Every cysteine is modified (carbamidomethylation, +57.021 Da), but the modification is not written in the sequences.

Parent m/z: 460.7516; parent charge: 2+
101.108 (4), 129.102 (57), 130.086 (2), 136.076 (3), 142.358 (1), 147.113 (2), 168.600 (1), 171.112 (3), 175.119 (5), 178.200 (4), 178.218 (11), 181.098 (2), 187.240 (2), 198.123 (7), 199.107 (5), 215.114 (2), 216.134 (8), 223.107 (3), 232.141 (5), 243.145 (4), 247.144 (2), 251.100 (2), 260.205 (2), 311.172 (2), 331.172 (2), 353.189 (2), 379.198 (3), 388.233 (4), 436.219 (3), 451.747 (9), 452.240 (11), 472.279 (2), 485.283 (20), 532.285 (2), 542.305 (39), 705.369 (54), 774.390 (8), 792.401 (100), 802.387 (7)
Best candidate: KSYGPGVGR [high, 99%]
Modifications: none
Share of listed intensity explained: 73%
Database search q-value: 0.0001
Stretches of unproven order: G6-V7
Fragment ions: 792.401 -> y8; 705.369 -> y7; 542.305 -> y6; 485.283 -> y5; 452.240 -> p-NH3++; 451.747 -> p-H2O++; 774.390 -> y8-H2O; 216.134 -> b2; 198.123 -> b2-H2O; 199.107 -> b2-NH3; 232.141 -> y2; 175.119 -> y1; 101.108 -> a1; 388.233 -> y4; 243.145 -> y5++; 136.076 -> imm Y; 436.219 -> b4; 379.198 -> b3; 311.172 -> int(GPGV); 353.189 -> y7++; 215.114 -> y2-NH3

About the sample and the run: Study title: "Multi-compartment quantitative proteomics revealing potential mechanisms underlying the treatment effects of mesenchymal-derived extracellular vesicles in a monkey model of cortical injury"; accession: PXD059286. The origin of the sample is Macaca mulatta. Sample conditions: material: depleted plasma; health: cortical injury of primary motor cortex; time: 14 days after injury (before second infusion). Proteolysis: trypsin. Which instrument and fragmentation? Orbitrap Fusion Lumos and HCD.